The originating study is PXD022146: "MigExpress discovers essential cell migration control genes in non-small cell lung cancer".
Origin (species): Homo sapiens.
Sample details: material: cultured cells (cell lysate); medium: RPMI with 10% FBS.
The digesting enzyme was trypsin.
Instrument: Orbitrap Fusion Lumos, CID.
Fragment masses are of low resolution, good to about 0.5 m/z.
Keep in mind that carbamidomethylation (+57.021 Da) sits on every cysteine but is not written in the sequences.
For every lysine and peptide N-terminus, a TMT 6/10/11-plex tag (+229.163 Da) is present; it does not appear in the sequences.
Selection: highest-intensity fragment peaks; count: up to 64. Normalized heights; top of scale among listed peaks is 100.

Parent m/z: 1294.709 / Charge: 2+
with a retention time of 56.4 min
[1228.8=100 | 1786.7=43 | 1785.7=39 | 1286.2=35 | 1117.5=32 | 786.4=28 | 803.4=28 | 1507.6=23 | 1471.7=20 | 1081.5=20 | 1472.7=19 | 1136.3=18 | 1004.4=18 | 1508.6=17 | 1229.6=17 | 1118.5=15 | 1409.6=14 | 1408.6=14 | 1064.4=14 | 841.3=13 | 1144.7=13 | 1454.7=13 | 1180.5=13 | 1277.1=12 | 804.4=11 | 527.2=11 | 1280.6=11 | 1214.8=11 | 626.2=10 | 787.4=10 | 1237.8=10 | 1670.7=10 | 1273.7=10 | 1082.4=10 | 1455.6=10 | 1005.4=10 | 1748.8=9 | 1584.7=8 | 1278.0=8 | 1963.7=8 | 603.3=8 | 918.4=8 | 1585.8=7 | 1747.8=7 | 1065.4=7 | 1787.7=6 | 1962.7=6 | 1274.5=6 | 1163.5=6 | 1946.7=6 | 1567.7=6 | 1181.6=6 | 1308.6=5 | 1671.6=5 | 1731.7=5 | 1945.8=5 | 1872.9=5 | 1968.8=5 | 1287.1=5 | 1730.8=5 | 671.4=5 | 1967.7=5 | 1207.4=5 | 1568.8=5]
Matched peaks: 603.3 (y3 +LKN) | 803.4 (y5 +SI) | 918.4 (y6 +D) | 1081.5 (y7 +Y) | 1180.5 (y8 +V) | 1308.6 (y9 +Q) | 1471.7 (y10 +Y) | 1584.7 (y11 +I) | 1747.8 (y12 +Y) | 1144.7 (y17++) | 527.2 (b3 +APE) | 626.2 (b4 +V) | 841.3 (b6 +SQ) | 1004.4 (b7 +Y) | 1117.5 (b8 +I) | 1280.6 (b9 +Y) | 1408.6 (b10 +Q) | 1507.6 (b11 +V) | 1670.7 (b12 +Y) | 1785.7 (b13 +D) | 1872.9 (b14 +S) | 1228.8 (b17++ +ILK) | 786.4 (y5-NH3) | 1064.4 (y7-NH3) | 1163.5 (y8-NH3) | 1454.7 (y10-NH3) | 1567.7 (y11-NH3) | 1730.8 (y12-NH3) | 1945.8 (y14-NH3) | 1967.7 (b15-H2O) | 787.4 (y5-NH3 isotope) | 804.4 (y5 isotope) | 1005.4 (b7 isotope) | 1065.4 (y7-NH3 isotope) | 1082.4 (y7 isotope) | 1118.5 (b8 isotope) | 1181.6 (y8 isotope) | 1409.6 (b10 isotope) | 1455.6 (y10-NH3 isotope) | 1472.7 (y10 isotope) | 1508.6 (b11 isotope) | 1568.8 (y11-NH3 isotope) | 1585.8 (y11 isotope) | 1671.6 (b12 isotope) | 1731.7 (y12-NH3 isotope) | 1748.8 (y12 isotope) | 1786.7 (b13 isotope) | 1946.7 (y14-NH3 isotope)
Candidates, best first: {"APEVSQYIYQVYDSILKN": 0.99}
Mods: only the fixed ones | Molecular formula: C114[13C]8H188N24[15N]2O35 | Calculated monoisotopic mass: 2587.3940 Da | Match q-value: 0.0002 | Protein's organism: Homo sapiens | Observed mass: 2587.403 Da